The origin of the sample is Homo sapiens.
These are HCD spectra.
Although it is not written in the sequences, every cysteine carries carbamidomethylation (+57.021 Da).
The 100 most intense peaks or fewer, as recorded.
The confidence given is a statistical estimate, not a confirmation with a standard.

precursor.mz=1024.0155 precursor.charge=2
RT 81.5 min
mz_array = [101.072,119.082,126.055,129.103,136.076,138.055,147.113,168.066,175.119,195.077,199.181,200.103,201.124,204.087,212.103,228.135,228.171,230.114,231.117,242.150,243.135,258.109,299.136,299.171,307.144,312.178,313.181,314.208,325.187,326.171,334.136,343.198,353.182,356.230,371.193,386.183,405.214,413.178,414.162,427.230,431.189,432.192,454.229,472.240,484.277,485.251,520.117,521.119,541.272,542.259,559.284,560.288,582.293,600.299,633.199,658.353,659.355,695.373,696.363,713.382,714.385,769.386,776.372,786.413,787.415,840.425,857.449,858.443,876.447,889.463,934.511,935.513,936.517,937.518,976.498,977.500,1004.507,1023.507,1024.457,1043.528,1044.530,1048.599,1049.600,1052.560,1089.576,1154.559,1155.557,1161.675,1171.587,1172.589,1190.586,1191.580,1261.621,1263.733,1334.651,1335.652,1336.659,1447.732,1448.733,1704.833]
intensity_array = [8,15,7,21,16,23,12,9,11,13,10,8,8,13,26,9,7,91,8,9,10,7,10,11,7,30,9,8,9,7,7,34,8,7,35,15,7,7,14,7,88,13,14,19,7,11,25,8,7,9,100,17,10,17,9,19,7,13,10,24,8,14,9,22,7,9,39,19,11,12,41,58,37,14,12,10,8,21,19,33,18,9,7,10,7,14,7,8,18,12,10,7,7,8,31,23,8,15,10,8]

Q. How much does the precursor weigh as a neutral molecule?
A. 2046.016 Da, from (m/z − 1.00728) × 2.

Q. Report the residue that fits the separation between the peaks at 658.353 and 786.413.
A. The difference is 128.060, which corresponds to glutamine (Q), residue mass 128.059.

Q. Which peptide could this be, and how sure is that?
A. TQLEQLYQWAQVKPNSN (confidence 0.99)

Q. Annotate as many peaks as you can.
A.
ion	m/z
Q immonium	101.07
Y immonium	136.08
int. AQ	200.10
b2-H2O	212.10
int. QV	228.14
int. VK	228.17
b2	230.11
b2+i	231.12
int. QL	242.15
int. LE	243.14
int. EQ	258.11
int. PNS	299.14
int. AQV	299.17
b3-H2O	325.19
b3-NH3	326.17
y3	334.14
b3	343.20
int. QLE-H2O	353.18
int. QVK	356.23
int. QLE	371.19
int. QWA	386.18
int. QLY	405.21
y4-H2O	413.18
y4-NH3	414.16
int. KPNS	427.23
y4	431.19
y4+i	432.19
b4-H2O	454.23
b4	472.24
int. LEQL	484.28
int. WAQV	485.25
y5-H2O	541.27
y5-NH3	542.26
y5	559.28
y5+i	560.29
b5-H2O	582.29
b5	600.30
y6	658.35
y6+i	659.36
b6-H2O	695.37
b6-NH3	696.36
b6	713.38
b6+i	714.39
y7-NH3	769.39
y7	786.41
y7+i	787.42
y8-NH3	840.43
y8	857.45
b7	876.45
b8	1004.51
y9	1043.53
y9+i	1044.53
y10-NH3	1154.56
y10-NH3+i	1155.56
y10	1171.59
y10+i	1172.59
b9	1190.59
b9+i	1191.58
b10	1261.62
y11	1334.65
y11+i	1335.65
y11+2i	1336.66
y12	1447.73
y12+i	1448.73
y14	1704.83

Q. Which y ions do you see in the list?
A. y3, y4, y5, y6, y7, y8, y9, y10, y11, y12 and y14.

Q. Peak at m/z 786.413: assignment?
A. Peak m/z 786.413 -> y7: the last 7 residues (QVKPNSN), charge 1+.